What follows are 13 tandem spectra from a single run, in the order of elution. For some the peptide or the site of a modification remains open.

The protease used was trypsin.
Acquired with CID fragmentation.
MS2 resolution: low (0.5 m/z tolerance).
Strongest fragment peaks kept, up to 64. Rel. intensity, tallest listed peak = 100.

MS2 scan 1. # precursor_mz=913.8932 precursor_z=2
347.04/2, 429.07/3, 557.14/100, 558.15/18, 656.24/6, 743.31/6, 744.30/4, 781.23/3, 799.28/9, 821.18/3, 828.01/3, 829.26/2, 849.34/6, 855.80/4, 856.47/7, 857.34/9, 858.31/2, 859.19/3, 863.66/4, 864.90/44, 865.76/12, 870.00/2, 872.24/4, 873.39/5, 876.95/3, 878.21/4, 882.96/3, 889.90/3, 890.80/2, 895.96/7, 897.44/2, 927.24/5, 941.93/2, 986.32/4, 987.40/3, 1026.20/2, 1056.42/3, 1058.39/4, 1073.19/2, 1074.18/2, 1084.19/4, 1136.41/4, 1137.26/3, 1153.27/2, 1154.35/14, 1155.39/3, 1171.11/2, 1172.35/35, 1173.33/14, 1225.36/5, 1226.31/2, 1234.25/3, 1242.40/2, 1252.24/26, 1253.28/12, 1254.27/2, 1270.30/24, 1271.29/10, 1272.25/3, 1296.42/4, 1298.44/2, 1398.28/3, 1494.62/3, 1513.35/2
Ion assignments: 347.04 [y3+]; 557.14 [y5+]; 558.15 [y5+ M+1]; 656.24 [y6+]; 743.31 [y7+]; 857.34 [b10-H3PO4+ or y16++]; 864.90 [parent-H3PO4++]; 872.24 [y8+]; 927.24 [a10+]; 986.32 [b11-H3PO4+]; 987.40 [b11-H3PO4+ M+1]; 1058.39 [y10+]; 1073.19 [b12-H3PO4+]; 1084.19 [b11+]; 1153.27 [b12-H2O+]; 1172.35 [b13-H3PO4+]; 1173.33 [b13-H3PO4+ M+1]; 1225.36 [y11+]; 1226.31 [y11+ M+1]; 1242.40 [a13+]; 1252.24 [b13-H2O+]; 1253.28 [b13-H2O+ M+1]; 1270.30 [b13+]; 1271.29 [b13+ M+1]; 1296.42 [y12+]
Possible sequences:
#1 GGSISEAS(ph)GEESVPLGDR, probability 95%
Error: -0.7 ppm; Neutral mass: 1825.772 Da

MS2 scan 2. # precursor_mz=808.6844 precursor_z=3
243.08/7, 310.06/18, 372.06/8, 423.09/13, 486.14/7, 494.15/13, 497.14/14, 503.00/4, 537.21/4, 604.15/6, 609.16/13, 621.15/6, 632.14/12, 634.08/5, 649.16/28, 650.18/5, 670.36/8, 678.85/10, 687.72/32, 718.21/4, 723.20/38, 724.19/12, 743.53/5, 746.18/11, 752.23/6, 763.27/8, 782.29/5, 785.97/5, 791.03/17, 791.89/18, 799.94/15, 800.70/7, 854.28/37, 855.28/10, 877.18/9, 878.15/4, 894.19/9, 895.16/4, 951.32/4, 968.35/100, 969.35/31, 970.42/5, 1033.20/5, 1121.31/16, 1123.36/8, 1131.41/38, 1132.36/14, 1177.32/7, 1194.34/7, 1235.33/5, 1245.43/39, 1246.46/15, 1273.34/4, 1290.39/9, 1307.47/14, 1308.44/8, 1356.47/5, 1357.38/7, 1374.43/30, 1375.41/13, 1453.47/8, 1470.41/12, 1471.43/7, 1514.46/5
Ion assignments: 609.16 [b11-H2O++]; 854.28 [y14++]; 1033.20 [y17++]
Possible sequences:
#1 NMLGHYVGSFEDPYHTHC(cam)MK with an M+1 precursor, probability 40%
#2 anything else, probability 60%
Neutral mass: 2423.031 Da (M+1 peak)

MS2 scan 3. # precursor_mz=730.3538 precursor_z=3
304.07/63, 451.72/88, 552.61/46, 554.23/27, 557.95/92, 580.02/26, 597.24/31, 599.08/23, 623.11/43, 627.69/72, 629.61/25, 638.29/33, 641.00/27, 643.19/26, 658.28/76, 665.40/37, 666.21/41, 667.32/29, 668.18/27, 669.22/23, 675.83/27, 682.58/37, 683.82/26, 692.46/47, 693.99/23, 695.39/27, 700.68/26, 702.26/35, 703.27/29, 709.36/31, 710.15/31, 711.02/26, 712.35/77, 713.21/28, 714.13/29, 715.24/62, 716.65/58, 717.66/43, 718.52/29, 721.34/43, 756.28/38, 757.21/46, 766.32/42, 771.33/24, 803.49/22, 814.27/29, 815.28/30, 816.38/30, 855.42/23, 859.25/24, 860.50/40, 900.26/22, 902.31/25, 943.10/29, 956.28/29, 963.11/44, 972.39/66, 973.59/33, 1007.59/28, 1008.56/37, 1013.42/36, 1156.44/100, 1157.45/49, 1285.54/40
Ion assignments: 304.07 [y2+]; 554.23 [y4+ or b5+]; 756.28 [y6+]; 814.27 [b7+]; 855.42 [y7+]; 943.10 [b17++ or y17-H2O++]; 956.28 [y8+]; 1007.59 [b18++ or y18-H2O++]; 1013.42 [y9+]
Possible sequences:
#1 REGPNFITMEGTVSDHIER with an M+1 precursor, probability 99%
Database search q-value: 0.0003; Neutral mass: 2188.040 Da (M+1 peak)

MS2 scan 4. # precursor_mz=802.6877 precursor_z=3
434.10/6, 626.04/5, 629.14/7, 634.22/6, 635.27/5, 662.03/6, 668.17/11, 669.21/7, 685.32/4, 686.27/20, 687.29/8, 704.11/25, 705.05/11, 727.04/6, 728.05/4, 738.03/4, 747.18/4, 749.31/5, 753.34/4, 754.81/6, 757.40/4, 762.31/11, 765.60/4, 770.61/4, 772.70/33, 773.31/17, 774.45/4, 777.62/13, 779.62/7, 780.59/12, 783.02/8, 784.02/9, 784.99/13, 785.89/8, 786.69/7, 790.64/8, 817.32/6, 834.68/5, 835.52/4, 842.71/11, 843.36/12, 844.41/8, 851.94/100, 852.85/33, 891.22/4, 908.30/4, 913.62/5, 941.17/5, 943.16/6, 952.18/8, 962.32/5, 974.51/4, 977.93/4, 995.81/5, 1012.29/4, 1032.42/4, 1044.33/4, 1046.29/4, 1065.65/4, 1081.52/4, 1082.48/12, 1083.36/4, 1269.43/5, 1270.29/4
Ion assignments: 434.10 [y4+]; 634.22 [y6+]; 686.27 [b7-H2O+]; 687.29 [b7-H2O+ M+1]; 704.11 [b7+]; 762.31 [y8+]; 773.31 [a8+]; 851.94 [y18++]; 891.22 [y9+]; 908.30 [y19++]; 962.32 [y10+]
Possible sequences:
#1 SEEASSLPN(deam)GDVAGEAEGAAEGTEK, probability 70%
#2 anything else, probability 30%
Neutral mass: 2405.041 Da

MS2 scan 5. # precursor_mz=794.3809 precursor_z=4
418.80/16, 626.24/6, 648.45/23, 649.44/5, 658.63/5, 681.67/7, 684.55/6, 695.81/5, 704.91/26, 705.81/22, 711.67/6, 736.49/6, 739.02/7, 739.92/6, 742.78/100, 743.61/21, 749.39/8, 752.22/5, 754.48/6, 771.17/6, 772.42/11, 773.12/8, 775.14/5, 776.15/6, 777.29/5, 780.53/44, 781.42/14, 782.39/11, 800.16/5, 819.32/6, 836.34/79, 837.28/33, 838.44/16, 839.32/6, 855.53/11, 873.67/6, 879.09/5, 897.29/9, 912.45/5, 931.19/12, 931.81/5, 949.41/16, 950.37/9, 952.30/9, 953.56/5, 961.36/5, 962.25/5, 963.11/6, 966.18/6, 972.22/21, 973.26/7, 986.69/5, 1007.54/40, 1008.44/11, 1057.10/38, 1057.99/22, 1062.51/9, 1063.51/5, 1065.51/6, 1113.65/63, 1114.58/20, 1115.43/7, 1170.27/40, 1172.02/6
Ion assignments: 418.80 [y8++]; 742.78 [b21+++]; 780.53 [b22+++]; 836.34 [y8+]; 837.28 [y8+ M+1]; 855.53 [b25+++]; 949.41 [y9+]; 950.37 [y9+ M+1]; 1007.54 [b19++]; 1062.51 [y10+]; 1113.65 [b21++]; 1170.27 [b22++]
Possible sequences:
#1 DCFIVYQGHHGDVGAPMADVILPGAAYTEK, probability 90%
Error: -0.2 ppm; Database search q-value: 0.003; Neutral mass: 3173.494 Da

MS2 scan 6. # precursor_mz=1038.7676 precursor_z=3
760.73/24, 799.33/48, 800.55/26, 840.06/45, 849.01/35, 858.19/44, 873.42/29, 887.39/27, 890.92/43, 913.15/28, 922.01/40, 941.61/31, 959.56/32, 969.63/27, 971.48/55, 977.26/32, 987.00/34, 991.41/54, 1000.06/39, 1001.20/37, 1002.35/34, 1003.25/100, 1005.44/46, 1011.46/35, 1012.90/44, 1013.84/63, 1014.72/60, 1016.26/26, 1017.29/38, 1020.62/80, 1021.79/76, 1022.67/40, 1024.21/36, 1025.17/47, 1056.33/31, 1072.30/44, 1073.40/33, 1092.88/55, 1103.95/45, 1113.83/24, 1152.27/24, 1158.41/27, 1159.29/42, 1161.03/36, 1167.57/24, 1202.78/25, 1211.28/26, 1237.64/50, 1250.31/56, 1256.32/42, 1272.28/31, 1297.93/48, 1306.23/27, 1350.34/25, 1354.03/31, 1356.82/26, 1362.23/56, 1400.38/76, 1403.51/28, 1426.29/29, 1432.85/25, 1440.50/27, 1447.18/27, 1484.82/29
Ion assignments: 858.19 [b16++]; 913.15 [b18-H2O++]; 922.01 [b18++]; 1072.30 [y9+]; 1073.40 [y9+ M+1]; 1158.41 [b12+]; 1159.29 [b22++]; 1297.93 [b24++]; 1356.82 [b26-H3PO4++]; 1362.23 [b25++]; 1484.82 [b28++]
Possible sequences:
#1 RGTGGDSGPEEDYLS(ph)LGAEAC(cam)NFMQSSAK, probability 20%
#2 RGTGGDS(ph)GPEEDYLSLGAEAC(cam)NFMQSSAK, probability 10%
#3 RGTGGDSGPEEDY(ph)LSLGAEAC(cam)NFMQSSAK, probability 5%
#4 anything else, probability 65%
The peaks do not settle the modification site.
Neutral mass: 3113.281 Da

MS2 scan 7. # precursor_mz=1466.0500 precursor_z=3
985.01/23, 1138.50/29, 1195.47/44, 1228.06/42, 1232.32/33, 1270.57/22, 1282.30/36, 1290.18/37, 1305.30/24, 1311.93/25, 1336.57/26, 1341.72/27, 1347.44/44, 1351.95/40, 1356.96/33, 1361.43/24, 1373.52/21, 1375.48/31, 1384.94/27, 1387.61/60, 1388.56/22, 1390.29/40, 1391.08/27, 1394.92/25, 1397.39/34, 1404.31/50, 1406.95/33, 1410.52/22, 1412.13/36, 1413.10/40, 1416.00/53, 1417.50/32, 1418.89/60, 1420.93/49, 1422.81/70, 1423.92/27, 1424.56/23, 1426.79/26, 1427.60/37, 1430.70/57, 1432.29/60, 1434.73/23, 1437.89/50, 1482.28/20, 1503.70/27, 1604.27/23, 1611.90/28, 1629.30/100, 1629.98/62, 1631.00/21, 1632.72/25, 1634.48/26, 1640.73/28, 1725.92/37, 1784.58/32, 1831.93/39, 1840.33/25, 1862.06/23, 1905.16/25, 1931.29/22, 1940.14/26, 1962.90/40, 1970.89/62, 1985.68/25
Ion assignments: 1138.50 [y10+]; 1270.57 [b34+++]; 1290.18 [y34+++]; 1347.44 [y36+++ or b36+++]; 1390.29 [y37+++]; 1503.70 [y13+]; 1629.30 [b29++]; 1640.73 [y14+]; 1840.33 [b33++]; 1905.16 [b34++]; 1970.89 [b35++]
Possible sequences:
#1 LNQATVTSNRPGLFYGQC(cam)SEIC(cam)GSNHSFMPIVLEMVPLK with an M+1 precursor, probability 30%
#2 LNQATVTSNRPGLFYGQC(cam)SEIC(cam)GSN(deam)HSFMPIVLEMVPLK, probability 10%
#3 LNQATVTSN(deam)RPGLFYGQC(cam)SEIC(cam)GSNHSFMPIVLEMVPLK, probability 5%
#4 anything else, probability 55%
Neutral mass: 4395.128 Da (M+1 peak)

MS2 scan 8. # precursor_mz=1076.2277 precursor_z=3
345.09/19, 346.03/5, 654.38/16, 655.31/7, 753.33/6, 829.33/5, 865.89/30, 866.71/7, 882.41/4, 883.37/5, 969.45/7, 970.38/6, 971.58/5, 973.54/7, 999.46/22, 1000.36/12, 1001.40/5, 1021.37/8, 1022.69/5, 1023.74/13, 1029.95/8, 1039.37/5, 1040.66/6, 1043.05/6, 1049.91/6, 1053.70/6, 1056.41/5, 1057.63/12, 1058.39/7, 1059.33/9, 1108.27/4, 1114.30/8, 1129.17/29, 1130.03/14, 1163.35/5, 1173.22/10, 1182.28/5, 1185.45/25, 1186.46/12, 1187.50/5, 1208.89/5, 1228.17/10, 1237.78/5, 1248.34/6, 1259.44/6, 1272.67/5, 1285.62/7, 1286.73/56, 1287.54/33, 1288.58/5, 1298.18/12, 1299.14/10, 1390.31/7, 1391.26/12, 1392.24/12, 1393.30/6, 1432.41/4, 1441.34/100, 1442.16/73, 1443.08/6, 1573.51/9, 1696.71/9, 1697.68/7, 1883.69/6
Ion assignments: 345.09 [y3+]; 654.38 [y6+]; 655.31 [y6+ M+1]; 753.33 [y7+]; 829.33 [b7+]; 882.41 [y8+]; 883.37 [y17-H2O++]; 969.45 [y9+]; 970.38 [y9+ M+1]; 973.54 [b18++]; 999.46 [b9+]; 1000.36 [b9+ M+1]; 1039.37 [b10-NH3+]; 1056.41 [b10+]; 1114.30 [y21++]; 1129.17 [b21++]; 1185.45 [b11+]; 1186.46 [b11+ M+1]; 1228.17 [b23-H2O++]; 1286.73 [b24++]; 1441.34 [b27++]
Possible sequences:
#1 VLPENIYGIGEPC(cam)ETSDAVLVSEVPLVPTK with an M+1 precursor, probability 90%
Neutral mass: 3225.661 Da (M+1 peak)

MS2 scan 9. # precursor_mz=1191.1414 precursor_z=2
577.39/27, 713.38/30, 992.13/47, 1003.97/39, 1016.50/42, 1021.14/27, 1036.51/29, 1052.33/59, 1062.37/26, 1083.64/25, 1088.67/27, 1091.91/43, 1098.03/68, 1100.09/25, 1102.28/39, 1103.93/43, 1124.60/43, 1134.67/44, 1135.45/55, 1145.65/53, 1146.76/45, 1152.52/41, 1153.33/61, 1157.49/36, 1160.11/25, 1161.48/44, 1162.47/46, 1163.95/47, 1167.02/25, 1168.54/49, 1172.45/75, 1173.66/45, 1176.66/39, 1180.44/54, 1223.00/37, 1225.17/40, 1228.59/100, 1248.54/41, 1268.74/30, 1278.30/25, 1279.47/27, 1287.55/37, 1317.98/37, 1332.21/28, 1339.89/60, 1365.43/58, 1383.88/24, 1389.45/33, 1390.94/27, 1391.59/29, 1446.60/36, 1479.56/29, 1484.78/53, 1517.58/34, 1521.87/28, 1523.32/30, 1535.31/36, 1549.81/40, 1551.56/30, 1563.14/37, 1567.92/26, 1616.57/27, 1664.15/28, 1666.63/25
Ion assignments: 577.39 [y5+]; 1016.50 [y10+]; 1135.45 [b10-H2O+]; 1153.33 [b10+]; 1228.59 [y12+]; 1365.43 [b12+]; 1484.78 [y14+]; 1517.58 [b14-H2O+]
Possible sequences:
#1 YN(deam)TFGEALKQPDGIAVVGIFLK, probability 40%
#2 anything else, probability 60%
Neutral mass: 2380.268 Da

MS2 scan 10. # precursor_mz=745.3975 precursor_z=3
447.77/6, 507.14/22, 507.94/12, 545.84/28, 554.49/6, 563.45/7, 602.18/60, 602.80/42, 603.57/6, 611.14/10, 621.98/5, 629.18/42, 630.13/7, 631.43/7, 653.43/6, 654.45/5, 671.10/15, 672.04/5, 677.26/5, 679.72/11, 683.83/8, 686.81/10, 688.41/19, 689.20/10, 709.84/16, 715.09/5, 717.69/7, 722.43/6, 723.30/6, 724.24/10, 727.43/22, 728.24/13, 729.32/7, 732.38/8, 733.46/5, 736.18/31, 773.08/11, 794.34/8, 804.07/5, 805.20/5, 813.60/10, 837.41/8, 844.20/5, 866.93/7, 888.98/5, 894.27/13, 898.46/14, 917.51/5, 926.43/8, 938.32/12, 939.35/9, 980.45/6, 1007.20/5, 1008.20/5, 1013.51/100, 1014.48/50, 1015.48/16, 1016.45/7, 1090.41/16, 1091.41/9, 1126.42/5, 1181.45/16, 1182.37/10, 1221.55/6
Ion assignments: 545.84 [b11-H2O++]; 602.18 [b12-H2O++]; 671.10 [y13++]; 724.24 [b7+]; 894.27 [b9+]; 898.46 [y9-H2O+]; 1013.51 [y10+]; 1014.48 [y10+ M+1]; 1221.55 [b12+]
Possible sequences:
#1 MSFSN(deam)GVAVLTIPDVQISLGGK, probability 50%
#2 anything else, probability 50%
Neutral mass: 2233.171 Da

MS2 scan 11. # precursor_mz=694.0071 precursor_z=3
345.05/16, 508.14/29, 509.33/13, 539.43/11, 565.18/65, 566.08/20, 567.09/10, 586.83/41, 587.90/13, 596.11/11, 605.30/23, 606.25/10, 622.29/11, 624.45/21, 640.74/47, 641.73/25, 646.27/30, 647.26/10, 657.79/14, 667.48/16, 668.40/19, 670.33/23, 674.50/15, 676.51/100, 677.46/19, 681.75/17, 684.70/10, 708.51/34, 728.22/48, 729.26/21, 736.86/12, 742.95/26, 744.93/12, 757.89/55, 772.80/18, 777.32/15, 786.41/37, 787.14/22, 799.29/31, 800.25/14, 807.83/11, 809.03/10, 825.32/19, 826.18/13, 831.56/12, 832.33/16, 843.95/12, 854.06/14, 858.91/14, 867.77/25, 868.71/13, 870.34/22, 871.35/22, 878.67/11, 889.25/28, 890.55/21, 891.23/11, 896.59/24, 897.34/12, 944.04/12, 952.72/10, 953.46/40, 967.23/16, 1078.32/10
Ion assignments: no ion series assigned
Possible sequences: no reliable match
Neutral mass: 2078.999 Da

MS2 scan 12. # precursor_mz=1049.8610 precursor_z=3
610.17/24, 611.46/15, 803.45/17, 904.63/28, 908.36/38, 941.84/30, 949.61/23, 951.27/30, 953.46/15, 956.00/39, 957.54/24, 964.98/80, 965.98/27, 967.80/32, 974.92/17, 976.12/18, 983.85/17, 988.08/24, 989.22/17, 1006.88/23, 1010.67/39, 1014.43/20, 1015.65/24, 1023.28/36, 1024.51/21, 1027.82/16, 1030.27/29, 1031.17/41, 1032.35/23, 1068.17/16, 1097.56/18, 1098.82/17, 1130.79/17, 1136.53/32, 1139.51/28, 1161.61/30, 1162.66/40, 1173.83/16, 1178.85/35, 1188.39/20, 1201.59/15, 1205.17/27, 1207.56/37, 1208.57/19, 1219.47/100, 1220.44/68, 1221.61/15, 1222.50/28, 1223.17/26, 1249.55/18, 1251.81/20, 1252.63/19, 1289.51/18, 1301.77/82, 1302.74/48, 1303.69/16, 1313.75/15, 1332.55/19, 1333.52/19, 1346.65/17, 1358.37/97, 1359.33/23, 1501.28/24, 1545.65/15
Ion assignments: 610.17 [y10++]; 908.36 [b17++]; 956.00 [b18-H2O++]; 964.98 [b18++]; 1023.28 [y8+]; 1097.56 [y19++]; 1136.53 [b21++]; 1178.85 [y20++]; 1188.39 [b11+]; 1201.59 [y10-H2O+]; 1207.56 [y21++]; 1219.47 [y10+]; 1220.44 [y10+ M+1]; 1301.77 [y23++]; 1332.55 [y11+]; 1333.52 [y11+ M+1]; 1358.37 [y24++]; 1545.65 [y13+]
Possible sequences:
#1 FDGILGMGYPHISVN(deam)NVLPVFDNLMQQK, probability 45%
#2 FDGILGMGYPHISVNN(deam)VLPVFDNLMQQK, probability 20%
#3 anything else, probability 35%
The peaks do not settle the modification site.
Neutral mass: 3146.561 Da

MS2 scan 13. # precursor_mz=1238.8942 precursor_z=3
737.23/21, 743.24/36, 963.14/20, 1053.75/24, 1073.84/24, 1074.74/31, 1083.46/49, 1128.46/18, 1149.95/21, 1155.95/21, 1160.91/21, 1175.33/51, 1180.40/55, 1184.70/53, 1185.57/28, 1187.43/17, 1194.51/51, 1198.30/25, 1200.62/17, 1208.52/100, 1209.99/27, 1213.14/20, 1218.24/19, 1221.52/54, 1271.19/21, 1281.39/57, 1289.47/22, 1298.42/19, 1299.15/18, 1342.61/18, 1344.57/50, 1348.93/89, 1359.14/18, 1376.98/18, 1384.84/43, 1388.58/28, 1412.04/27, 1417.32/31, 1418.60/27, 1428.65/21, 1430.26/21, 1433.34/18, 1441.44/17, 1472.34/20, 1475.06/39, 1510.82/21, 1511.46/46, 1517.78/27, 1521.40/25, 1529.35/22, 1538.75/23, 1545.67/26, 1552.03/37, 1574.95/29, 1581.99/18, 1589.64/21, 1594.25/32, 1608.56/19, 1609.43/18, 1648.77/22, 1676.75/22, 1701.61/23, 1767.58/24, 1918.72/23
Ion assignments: 1053.75 [y18++]; 1175.33 [y21++]; 1184.70 [b23++]; 1213.14 [b24++]; 1289.47 [y10+]; 1298.42 [y23++]; 1348.93 [y24++]; 1376.98 [y25++]; 1608.56 [b16+]; 1609.43 [b16+ M+1]; 1676.75 [b31++]
Possible sequences:
#1 FMLNGALTIGTMDGAN(deam)VEMAEEAGEENFFIFGMR with an M+1 precursor, probability 35%
#2 FMLN(deam)GALTIGTMDGANVEMAEEAGEENFFIFGMR with an M+1 precursor, probability 15%
#3 anything else, probability 50%
Neutral mass: 3713.661 Da (M+1 peak)